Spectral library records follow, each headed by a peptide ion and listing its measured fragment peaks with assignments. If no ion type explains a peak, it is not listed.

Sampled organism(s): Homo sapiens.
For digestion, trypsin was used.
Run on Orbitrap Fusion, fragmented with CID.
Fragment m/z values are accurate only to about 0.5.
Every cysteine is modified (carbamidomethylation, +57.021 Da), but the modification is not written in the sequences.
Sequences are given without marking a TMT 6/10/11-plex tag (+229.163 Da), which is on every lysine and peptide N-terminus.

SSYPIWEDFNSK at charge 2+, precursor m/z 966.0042
376.22 | 0.092 "y1 or a2"
404.17 | 0.140 "b2"
539.28 | 0.191 "a3"
567.30 | 0.369 "b3"
724.42 | 0.575 "y4"
777.38 | 0.249 "b5"
839.42 | 0.153 "y5"
957.07 | 0.243 "parent-H2O^2"
968.53 | 0.097 "y6"
1092.54 | 0.167 "b7"
1154.51 | 0.393 "y7"
1207.53 | 0.561 "b8"
1364.66 | 1.000 "y9"
1365.65 | 0.207 "y9 13C"
1527.67 | 0.122 "y10"
1614.80 | 0.099 "y11"
How sure: 99%

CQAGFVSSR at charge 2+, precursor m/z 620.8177
332.06 | 0.148 "y3-NH3"
362.07 | 0.171 "a1"
390.17 | 0.280 "b1"
518.10 | 0.172 "b2"
561.27 | 0.069 "a3"
611.86 | 1.000 "parent-H2O^2"
646.24 | 0.247 "b4"
652.15 | 0.146 "y6"
723.32 | 0.105 "y7"
793.35 | 0.499 "b5"
851.30 | 0.320 "y8"
864.36 | 0.070 "a6"
892.40 | 0.501 "b6"
979.38 | 0.172 "b7"
1038.43 | 0.082 "a8"
1048.52 | 0.109 "b8-H2O"
1066.40 | 0.145 "b8"
How sure: 99%

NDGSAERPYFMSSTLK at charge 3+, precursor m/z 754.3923
230.10 | 0.078 "b2^2"
376.17 | 0.291 "y1"
459.21 | 0.377 "b2"
480.21 | 0.151 "b7^2"
677.37 | 0.080 "y4"
729.92 | 0.181 "y10^2"
748.61 | 0.271 "parent-H2O^3"
764.38 | 0.127 "y5"
794.34 | 0.136 "y11^2"
803.28 | 0.128 "b6"
895.53 | 0.092 "y6"
902.09 | 1.000 "y14^2"
942.36 | 0.108 "b7-NH3"
943.24 | 0.081 "b7-NH3 13C"
959.53 | 0.111 "y15^2 or b7"
1302.63 | 0.177 "y9"
How sure: 99%